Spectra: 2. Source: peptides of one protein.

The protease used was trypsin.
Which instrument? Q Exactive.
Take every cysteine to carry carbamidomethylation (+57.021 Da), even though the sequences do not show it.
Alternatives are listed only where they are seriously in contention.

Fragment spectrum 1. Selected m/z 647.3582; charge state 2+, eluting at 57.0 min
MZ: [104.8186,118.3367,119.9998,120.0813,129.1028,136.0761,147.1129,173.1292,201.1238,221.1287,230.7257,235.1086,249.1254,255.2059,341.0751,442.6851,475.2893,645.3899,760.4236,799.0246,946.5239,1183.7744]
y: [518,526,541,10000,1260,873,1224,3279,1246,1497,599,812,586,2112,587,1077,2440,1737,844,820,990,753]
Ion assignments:
y1 +K 147.1129
y5 475.2893
y7 +GI 645.3899
y8 +D 760.4236
y10 +SV 946.5239
b2 +VT 201.1238
y1-H2O 129.1028
a2 173.1292
int. TF-CO 221.1287
int. FS 235.1086
int. TF 249.1254
imm(F) 120.0813
Plausible peptides:
1. VTFSVDGIGGTLK 0.99

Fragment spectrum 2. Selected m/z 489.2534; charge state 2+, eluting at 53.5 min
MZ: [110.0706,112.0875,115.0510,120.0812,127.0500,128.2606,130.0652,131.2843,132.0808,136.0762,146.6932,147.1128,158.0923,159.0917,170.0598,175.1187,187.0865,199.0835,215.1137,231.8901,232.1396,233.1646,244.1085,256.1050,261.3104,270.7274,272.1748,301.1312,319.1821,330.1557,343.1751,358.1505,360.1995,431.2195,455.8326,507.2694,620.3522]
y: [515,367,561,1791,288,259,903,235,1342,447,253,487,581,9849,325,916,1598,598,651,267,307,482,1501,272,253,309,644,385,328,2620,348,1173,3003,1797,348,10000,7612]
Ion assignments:
y1 +R 175.1187
y2 +G 232.1396
y4 +GA 360.1995
y5 +F 507.2694
y6 +I 620.3522
b2 +GG 115.0510
b4 +GW 358.1505
y1-NH3 158.0923
y2-NH3 215.1137
y4-NH3 343.1751
a4 330.1557
int. GW 244.1085
int. GGW 301.1312
imm(R-NH3) 112.0875
imm(F) 120.0812
imm(W) 159.0917
Plausible peptides:
1. GGGWIFGAGR 0.99

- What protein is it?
  BIG2 domain-containing protein (HMPREF9195_01118, A0AA87TEW6, Treponema medium).

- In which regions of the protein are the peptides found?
  VTFSVDGIGGTLK (130-142), GGGWIFGAGR (675-684).

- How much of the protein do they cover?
  Covered residues: 23/711 (3%).